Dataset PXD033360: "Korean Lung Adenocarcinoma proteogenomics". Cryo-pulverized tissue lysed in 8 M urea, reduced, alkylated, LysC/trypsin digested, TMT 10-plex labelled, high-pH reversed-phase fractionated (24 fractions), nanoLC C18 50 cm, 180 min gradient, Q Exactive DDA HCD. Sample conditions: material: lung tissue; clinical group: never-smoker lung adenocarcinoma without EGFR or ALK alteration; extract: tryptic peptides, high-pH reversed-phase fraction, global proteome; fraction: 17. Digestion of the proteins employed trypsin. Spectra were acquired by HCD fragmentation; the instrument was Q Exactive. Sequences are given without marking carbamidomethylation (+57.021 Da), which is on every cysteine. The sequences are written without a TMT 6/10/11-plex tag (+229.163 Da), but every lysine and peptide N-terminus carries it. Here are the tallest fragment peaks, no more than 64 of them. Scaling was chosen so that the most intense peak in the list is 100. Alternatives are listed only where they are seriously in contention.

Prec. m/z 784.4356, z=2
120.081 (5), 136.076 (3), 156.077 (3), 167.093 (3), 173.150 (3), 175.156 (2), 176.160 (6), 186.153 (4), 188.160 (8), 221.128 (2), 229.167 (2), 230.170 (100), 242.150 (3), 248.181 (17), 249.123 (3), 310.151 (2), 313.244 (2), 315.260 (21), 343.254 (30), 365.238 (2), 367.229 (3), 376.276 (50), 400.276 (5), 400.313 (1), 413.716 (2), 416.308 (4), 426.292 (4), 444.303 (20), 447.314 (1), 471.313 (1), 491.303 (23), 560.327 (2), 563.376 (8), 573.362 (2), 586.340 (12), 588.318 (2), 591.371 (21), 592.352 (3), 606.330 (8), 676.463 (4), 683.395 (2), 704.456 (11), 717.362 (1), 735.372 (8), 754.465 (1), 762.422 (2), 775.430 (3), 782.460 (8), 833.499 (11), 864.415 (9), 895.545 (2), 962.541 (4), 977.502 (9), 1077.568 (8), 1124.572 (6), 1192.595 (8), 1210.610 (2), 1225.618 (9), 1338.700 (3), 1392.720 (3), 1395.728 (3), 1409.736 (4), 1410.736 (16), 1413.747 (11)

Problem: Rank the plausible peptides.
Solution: LTFLEEDDK
Match probability: 99%

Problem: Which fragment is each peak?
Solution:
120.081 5 imm(F)
136.076 3 none
156.077 3 none
167.093 3 none
173.150 3 none
175.156 2 none
176.160 6 none
186.153 4 none
188.160 8 none
221.128 2 TF-CO internal
229.167 2 none
230.170 100 intact tag
242.150 3 none
248.181 17 none
249.123 3 TF internal
310.151 2 none
313.244 2 none
315.260 21 a1
343.254 30 b1
365.238 2 none
367.229 3 none
376.276 50 y1
400.276 5 none
400.313 1 none
413.716 2 none
416.308 4 a2
426.292 4 b2-H2O
444.303 20 b2
447.314 1 none
471.313 1 none
491.303 23 y2
560.327 2 none
563.376 8 a3
573.362 2 b3-H2O
586.340 12 none
588.318 2 y3-H2O
591.371 21 b3
592.352 3 none
606.330 8 y3
676.463 4 a4
683.395 2 none
704.456 11 b4
717.362 1 y4-H2O
735.372 8 y4
754.465 1 none
762.422 2 none
775.430 3 prec-H2O(2+)
782.460 8 none
833.499 11 b5
864.415 9 y5
895.545 2 none
962.541 4 b6
977.502 9 y6
1077.568 8 b7
1124.572 6 y7
1192.595 8 b8
1210.610 2 none
1225.618 9 y8
1338.700 3 none
1392.720 3 none
1395.728 3 none
1409.736 4 none
1410.736 16 none
1413.747 11 none